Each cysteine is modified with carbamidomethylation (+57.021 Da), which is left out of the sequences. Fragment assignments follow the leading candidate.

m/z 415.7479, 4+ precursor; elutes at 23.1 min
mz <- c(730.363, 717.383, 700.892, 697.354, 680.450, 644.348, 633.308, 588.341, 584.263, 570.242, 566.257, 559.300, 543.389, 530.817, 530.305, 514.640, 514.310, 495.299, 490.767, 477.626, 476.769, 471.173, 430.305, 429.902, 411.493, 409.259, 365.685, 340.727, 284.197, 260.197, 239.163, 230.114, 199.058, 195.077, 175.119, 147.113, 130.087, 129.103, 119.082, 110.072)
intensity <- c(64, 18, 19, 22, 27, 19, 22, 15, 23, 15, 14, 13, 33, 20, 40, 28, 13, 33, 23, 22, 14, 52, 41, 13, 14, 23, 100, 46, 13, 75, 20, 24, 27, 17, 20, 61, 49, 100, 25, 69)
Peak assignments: 147.113 = y1 +K; 260.197 = y2 +L; 430.305 = y4 +GL; 543.389 = y5 +L; 680.450 = y6 +H; 340.727 = y6++; 409.259 = y7++ +H; 495.299 = y9++ +TA; 530.817 = y10++ +A; 477.626 = y13+++ +KNK; 230.114 = b2 +TQ; 490.767 = b9++; 559.300 = b10++ +H; 644.348 = b12++ +LG; 429.902 = b12+++; 700.892 = b13++ +L; 129.103 = y1-H2O; 130.087 = y1-NH3; 411.493 = precursor-NH3++++; 284.197 = int(LGL); 110.072 = immonium H
Best hit: TQKNKATAHHLGLLK
Estimated confidence: 99%
Intensity explained: 57%; Bond coverage: 10 of 14; Protein: Developmentally-regulated GTP-binding protein 1 (DRG1, Q9Y295); Precursor neutral mass: 1658.962 Da; Residues whose order the peaks leave open: T1-Q2, K3-K5, T7-A8

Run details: Sample: Homo sapiens. Cleaved with trypsin. Acquired with HCD fragmentation.